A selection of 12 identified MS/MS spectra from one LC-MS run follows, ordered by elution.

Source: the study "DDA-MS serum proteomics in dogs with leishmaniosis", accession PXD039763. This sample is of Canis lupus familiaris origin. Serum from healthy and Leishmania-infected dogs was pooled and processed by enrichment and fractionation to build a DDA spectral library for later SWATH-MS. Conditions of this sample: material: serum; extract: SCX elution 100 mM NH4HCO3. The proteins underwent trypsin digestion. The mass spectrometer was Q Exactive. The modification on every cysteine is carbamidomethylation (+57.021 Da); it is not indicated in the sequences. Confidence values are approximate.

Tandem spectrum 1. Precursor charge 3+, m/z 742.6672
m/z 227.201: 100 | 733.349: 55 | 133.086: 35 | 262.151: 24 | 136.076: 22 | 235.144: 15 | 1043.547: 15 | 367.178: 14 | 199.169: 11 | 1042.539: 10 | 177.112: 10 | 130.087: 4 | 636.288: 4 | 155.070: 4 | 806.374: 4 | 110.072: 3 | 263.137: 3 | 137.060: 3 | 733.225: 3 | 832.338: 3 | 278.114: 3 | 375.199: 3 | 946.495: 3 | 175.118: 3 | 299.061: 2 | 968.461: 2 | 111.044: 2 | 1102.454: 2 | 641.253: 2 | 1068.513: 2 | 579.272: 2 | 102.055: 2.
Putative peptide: YVYNYEAESSSSIPGTTDSR
How sure: 0.90
Explained peaks: Imm-E = 102.055; Imm-Y = 136.076; y1 = 175.118; a2 = 235.144; y2 = 262.151; b2 = 263.137; y7^2 = 367.178; y5 = 579.272; y6 = 636.288; y7 = 733.349; b6 = 832.338; b9-NH3 = 1102.454

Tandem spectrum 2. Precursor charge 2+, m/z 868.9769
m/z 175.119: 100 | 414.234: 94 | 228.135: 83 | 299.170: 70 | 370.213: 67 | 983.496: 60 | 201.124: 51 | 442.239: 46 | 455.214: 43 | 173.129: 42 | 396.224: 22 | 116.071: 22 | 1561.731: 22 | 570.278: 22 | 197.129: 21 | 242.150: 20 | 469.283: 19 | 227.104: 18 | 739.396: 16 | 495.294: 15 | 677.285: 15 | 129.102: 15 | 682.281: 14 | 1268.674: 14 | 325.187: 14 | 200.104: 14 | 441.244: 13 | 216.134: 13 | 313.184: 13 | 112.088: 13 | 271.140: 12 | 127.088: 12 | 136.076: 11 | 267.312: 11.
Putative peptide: VQAAVATIPTSKPVEEP
How sure: 0.90
Explained peaks: y1 = 116.071; internal-PV = 197.129; internal-QA = 200.104; internal-SK = 216.134; y2-H2O = 227.104; b2 = 228.135; internal-AAV = 242.150; internal-QAA = 271.140; b3 = 299.170; b4 = 370.213; internal-PTSK = 414.234; y4-H2O = 455.214; b5 = 469.283; y5 = 570.278; y9 = 983.496; y12 = 1268.674

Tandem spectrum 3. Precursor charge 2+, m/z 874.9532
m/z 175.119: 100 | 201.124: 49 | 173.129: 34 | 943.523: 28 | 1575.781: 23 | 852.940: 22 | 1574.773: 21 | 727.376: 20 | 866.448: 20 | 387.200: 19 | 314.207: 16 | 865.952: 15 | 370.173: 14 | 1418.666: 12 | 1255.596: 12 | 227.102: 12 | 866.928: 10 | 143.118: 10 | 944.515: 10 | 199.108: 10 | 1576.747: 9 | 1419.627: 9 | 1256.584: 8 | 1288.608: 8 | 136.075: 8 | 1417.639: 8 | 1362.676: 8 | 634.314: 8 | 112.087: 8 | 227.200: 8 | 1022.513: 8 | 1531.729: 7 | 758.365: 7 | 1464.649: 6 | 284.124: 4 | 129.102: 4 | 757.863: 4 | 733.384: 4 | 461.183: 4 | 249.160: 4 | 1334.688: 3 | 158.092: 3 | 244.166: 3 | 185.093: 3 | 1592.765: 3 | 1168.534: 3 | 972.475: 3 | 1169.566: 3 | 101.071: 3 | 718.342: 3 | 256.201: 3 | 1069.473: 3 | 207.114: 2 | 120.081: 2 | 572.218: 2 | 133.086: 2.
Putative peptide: TVIYSTNSRPSGVPDR
How sure: 0.90
Explained peaks: Imm-R-NH3 = 112.087; Imm-Y = 136.075; y1-NH3 = 158.092; a2 = 173.129; y1 = 175.119; internal-PS = 185.093; b2 = 201.124; b3 = 314.207; y3-NH3 = 370.173; y3 = 387.200; y13^2 = 718.342; y7 = 727.376; parent-H2O^2 = 865.952; parent-NH3^2 = 866.448; b9 = 1022.513; y12-NH3 = 1255.596; b13 = 1362.676; y13-NH3 = 1418.666; y14-NH3 = 1531.729; b15 = 1574.773; b15 M+1 = 1575.781

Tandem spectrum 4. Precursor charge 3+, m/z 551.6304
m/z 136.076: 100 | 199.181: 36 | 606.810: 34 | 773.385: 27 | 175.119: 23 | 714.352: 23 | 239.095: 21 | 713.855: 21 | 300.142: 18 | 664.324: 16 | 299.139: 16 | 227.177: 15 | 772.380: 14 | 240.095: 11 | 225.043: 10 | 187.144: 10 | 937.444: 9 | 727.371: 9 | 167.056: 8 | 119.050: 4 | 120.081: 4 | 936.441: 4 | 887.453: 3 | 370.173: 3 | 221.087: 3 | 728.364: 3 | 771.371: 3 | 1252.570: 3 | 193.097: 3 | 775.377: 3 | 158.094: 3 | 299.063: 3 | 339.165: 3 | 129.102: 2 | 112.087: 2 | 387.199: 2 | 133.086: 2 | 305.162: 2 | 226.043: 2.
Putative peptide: LLVDGTGNRPSGVPDR
How sure: 0.90
Explained peaks: Imm-R-NH3 = 112.087; y1-NH3 = 158.094; y1 = 175.119; a2 = 199.181; b2 = 227.177; y3-NH3 = 370.173; y3 = 387.199; y12^2 = 606.810; y13^2 = 664.324; y14^2 = 713.855; y14^2 M+1 = 714.352; y7 = 727.371

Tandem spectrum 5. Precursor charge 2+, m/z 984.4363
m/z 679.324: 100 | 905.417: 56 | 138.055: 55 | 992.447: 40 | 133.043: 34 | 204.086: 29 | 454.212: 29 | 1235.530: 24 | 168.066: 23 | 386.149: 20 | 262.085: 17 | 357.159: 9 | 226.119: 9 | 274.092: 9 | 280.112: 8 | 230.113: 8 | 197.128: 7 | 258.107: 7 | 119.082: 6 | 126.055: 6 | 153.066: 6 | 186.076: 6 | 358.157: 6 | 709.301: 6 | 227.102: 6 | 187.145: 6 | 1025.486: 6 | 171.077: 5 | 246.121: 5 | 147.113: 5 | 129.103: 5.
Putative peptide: ITCTQEGWSPEPQCFK
How sure: 0.90
Explained peaks: y1-H2O = 129.103; Imm-C(cam) = 133.043; y1 = 147.113; a2 = 187.145; b2-H2O = 197.128; internal-PQ = 226.119; internal-PE = 227.102; internal-TQ = 230.113; internal-QE = 258.107; internal-TC = 262.085; b3-H2O = 357.159; internal-PQC = 386.149; y3 = 454.212; y5 = 679.324; y7 = 905.417; y8 = 992.447; y10 = 1235.530

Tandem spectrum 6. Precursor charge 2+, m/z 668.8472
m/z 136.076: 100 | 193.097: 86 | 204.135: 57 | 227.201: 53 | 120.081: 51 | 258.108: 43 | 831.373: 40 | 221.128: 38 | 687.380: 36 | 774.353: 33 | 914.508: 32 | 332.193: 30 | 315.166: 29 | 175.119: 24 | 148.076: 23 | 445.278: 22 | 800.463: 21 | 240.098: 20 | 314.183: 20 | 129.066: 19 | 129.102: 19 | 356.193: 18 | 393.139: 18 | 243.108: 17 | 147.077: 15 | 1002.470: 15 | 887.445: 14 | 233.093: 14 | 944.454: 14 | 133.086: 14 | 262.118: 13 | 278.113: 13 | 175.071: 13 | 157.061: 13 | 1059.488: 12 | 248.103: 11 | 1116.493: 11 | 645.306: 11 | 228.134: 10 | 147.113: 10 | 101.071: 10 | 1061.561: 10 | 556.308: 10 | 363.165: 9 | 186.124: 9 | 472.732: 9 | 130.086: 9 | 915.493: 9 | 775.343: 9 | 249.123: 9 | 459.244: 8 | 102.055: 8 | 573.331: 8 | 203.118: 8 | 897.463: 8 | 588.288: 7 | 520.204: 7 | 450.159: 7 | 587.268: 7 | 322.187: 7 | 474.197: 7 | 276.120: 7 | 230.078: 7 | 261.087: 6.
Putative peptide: SSTFNLNQLQGK
How sure: 0.99
Explained peaks: Imm-Q = 101.071; Imm-F = 120.081; y1-H2O = 129.102; y1-NH3 = 130.086; a2 = 147.077; y1 = 147.113; b2-H2O = 157.061; b2 = 175.071; y2-H2O = 186.124; y2 = 204.135; b3-H2O = 258.108; b3 = 276.120; y3-H2O = 314.183; y3-NH3 = 315.166; y3 = 332.193; internal-LNQ = 356.193; internal-TFN = 363.165; y4 = 445.278; b5-NH3 = 520.204; y5-NH3 = 556.308; y5 = 573.331; y6 = 687.380; y7 = 800.463; y8 = 914.508

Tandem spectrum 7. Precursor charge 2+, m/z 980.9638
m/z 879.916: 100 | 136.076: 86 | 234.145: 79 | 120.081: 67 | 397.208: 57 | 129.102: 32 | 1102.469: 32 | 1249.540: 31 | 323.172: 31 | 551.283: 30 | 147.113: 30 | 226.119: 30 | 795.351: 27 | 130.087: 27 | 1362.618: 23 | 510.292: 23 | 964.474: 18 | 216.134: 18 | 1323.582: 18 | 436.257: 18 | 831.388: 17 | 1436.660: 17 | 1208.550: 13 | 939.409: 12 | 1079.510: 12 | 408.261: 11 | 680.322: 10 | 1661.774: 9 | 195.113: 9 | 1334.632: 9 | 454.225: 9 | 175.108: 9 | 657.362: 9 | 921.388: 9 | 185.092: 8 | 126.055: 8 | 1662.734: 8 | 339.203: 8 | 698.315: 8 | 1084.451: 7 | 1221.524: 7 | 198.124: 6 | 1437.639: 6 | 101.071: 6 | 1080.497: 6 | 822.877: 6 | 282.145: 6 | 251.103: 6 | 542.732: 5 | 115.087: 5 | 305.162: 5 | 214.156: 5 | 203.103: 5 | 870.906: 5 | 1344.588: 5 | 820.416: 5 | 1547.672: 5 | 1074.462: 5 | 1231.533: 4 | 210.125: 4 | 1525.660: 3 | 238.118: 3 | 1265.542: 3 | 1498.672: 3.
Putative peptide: TTPPQLDEDGSYFLYSK
How sure: 0.99
Explained peaks: Imm-Q = 101.071; Imm-F = 120.081; y1-H2O = 129.102; y1-NH3 = 130.087; Imm-Y = 136.076; y1 = 147.113; a2 = 175.108; b2-H2O = 185.092; internal-PP = 195.113; internal-PQ-CO = 198.124; b2 = 203.103; y2-H2O = 216.134; internal-PQ = 226.119; y2 = 234.145; internal-SY = 251.103; b3-H2O = 282.145; internal-PPQ = 323.172; internal-PQL = 339.203; b4 = 397.208; internal-PPQL = 436.257; y4 = 510.292; internal-PPQLD = 551.283; y5 = 657.362; internal-PPQLDE = 680.322; y14-NH3^2 = 822.877; y14^2 = 831.388; y15-H2O^2 = 870.906; y15^2 = 879.916; y8 = 964.474; y9 = 1079.510; y10 = 1208.550; y11 = 1323.582; y12 = 1436.660; y14 = 1661.774

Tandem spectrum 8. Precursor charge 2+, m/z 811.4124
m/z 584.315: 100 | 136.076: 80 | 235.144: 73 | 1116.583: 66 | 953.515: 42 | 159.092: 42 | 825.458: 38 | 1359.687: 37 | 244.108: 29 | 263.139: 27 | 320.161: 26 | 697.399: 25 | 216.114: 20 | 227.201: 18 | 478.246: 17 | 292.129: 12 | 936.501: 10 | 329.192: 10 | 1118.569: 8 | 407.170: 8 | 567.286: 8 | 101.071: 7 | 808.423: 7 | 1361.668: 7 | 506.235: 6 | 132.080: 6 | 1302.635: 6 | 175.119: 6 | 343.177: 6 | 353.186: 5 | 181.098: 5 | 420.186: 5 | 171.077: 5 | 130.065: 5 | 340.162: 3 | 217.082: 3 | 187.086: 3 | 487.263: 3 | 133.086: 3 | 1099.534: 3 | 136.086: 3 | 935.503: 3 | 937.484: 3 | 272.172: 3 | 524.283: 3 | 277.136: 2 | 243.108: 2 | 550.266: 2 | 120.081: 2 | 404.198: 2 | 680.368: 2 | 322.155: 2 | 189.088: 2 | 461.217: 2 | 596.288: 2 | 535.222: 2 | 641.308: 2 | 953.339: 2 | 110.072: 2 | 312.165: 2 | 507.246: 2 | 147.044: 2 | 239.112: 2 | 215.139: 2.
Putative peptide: YVGWYQQLPGTGPR
How sure: 0.99
Explained peaks: Imm-Q = 101.071; Imm-Y = 136.076; Imm-W = 159.092; y1 = 175.119; internal-GW-CO = 216.114; a2 = 235.144; internal-GW = 244.108; b2 = 263.139; y2 = 272.172; internal-YQ = 292.129; y3-NH3 = 312.165; b3 = 320.161; y3 = 329.192; internal-VGW = 343.177; internal-GWY = 407.170; internal-YQQ = 420.186; a4 = 478.246; y5 = 487.263; b4 = 506.235; y6-NH3 = 567.286; y6 = 584.315; y7-NH3 = 680.368; y7 = 697.399; y8 = 825.458; y9-H2O = 935.503; y9 = 953.515; y10 = 1116.583; y12 = 1359.687

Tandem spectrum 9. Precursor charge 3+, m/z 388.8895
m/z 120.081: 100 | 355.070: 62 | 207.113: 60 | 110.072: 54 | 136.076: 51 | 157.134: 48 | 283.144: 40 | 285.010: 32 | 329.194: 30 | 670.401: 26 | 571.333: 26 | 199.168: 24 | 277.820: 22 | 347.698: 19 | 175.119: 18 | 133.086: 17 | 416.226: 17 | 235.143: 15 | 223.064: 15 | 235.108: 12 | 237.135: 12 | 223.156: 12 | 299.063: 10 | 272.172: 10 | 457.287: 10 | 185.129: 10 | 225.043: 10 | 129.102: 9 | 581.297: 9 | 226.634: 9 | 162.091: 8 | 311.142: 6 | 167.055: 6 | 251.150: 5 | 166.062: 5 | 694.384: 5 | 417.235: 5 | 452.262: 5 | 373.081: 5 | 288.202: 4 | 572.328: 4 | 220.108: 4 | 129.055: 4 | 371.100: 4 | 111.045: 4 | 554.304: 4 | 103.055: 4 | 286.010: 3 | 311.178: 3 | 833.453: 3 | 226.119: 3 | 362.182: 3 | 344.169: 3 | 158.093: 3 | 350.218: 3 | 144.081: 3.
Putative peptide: ALFYVNKPGR
How sure: 0.99
Explained peaks: Imm-F = 120.081; Imm-Y = 136.076; a2 = 157.134; y1-NH3 = 158.093; y1 = 175.119; b2 = 185.129; y3 = 329.194; y7^2 = 417.235; y4 = 457.287; y5-NH3 = 554.304; y5 = 571.333; y6 = 670.401

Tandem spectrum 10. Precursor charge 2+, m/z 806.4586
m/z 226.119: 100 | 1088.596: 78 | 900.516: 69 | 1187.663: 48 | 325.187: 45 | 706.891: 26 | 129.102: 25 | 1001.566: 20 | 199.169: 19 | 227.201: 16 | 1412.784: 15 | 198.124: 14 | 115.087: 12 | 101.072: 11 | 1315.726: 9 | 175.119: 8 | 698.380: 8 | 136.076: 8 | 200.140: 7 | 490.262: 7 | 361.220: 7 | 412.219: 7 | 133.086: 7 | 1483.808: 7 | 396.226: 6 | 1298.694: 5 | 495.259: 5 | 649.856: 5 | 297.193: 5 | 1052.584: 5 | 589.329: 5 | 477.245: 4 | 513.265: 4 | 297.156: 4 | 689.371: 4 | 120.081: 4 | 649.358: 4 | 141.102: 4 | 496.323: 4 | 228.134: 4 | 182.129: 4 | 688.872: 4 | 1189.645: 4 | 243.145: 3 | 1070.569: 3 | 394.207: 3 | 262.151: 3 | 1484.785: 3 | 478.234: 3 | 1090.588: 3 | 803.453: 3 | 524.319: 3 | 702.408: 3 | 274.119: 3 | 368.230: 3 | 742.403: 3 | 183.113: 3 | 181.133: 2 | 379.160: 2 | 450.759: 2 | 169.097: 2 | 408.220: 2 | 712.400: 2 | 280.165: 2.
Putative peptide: KAPQVSTPTLVEVSR
How sure: 0.99
Explained peaks: Imm-Q = 101.072; internal-AP-CO = 141.102; internal-AP = 169.097; y1 = 175.119; b2-H2O = 182.129; b2-NH3 = 183.113; internal-PQ-CO = 198.124; b2 = 200.140; internal-PQ = 226.119; internal-QV = 228.134; y2 = 262.151; b3-NH3 = 280.165; internal-APQ = 297.156; b3 = 297.193; internal-PQV = 325.187; y3 = 361.220; b8-H2O^2 = 396.226; b4-NH3 = 408.220; internal-PQVS = 412.219; y8^2 = 450.759; y4 = 490.262; a5 = 496.323; internal-PQVST = 513.265; b5 = 524.319; y5 = 589.329; y12-H2O^2 = 649.358; y12-NH3^2 = 649.856; y13-NH3^2 = 698.380; y6 = 702.408; y13^2 = 706.891; b7 = 712.400; y14^2 = 742.403; y8 = 900.516; y9 = 1001.566; y10 = 1088.596; y11 = 1187.663; y12-NH3 = 1298.694; y12 = 1315.726; y13 = 1412.784; y14 = 1483.808

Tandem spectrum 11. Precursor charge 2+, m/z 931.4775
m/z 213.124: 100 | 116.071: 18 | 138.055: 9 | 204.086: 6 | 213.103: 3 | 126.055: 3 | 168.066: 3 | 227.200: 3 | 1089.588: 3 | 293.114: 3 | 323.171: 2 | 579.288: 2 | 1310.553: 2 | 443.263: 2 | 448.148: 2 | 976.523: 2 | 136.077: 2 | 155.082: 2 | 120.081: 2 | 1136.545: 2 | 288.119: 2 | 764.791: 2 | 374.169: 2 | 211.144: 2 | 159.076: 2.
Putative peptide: SAECPGPAQQGNLLILPP
How sure: 0.90
Explained peaks: y1 = 116.071; internal-PG = 155.082; b2 = 159.076; internal-LP = 211.144; y2 = 213.124; b3 = 288.119; internal-PGPA = 323.171; b4 = 448.148; internal-PGPAQQ = 579.288

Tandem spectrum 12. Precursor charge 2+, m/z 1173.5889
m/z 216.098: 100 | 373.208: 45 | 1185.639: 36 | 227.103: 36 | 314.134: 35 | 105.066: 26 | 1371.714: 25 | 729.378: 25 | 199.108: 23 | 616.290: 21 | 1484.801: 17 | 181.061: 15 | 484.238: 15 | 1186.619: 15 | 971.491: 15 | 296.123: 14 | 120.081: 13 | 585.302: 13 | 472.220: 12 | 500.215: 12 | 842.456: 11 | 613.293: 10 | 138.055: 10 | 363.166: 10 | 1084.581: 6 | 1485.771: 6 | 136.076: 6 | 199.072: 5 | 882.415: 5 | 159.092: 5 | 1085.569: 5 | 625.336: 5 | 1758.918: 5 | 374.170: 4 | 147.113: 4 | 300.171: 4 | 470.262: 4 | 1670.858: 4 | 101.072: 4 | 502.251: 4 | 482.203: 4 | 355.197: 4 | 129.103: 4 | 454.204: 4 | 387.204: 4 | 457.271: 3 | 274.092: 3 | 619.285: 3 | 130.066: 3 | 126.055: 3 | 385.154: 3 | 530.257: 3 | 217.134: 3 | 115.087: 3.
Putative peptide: SQFPESWLWTIEILNEPEK
How sure: 0.99
Explained peaks: Imm-Q = 101.072; Imm-F = 120.081; y1-H2O = 129.103; y1 = 147.113; Imm-W = 159.092; b2-NH3 = 199.072; internal-PE-CO = 199.108; b2 = 216.098; internal-PE = 227.103; internal-PES-H2O = 296.123; internal-WL = 300.171; internal-PES = 314.134; y3-H2O = 355.197; b3 = 363.166; y3 = 373.208; internal-FPE = 374.170; internal-SWL = 387.204; internal-EILN = 470.262; y4-H2O = 484.238; internal-PESW = 500.215; y4 = 502.251; internal-WTIE = 530.257; y5 = 616.290; y6 = 729.378; y7 = 842.456; y9 = 1084.581; y10 = 1185.639; y11 = 1371.714; y12 = 1484.801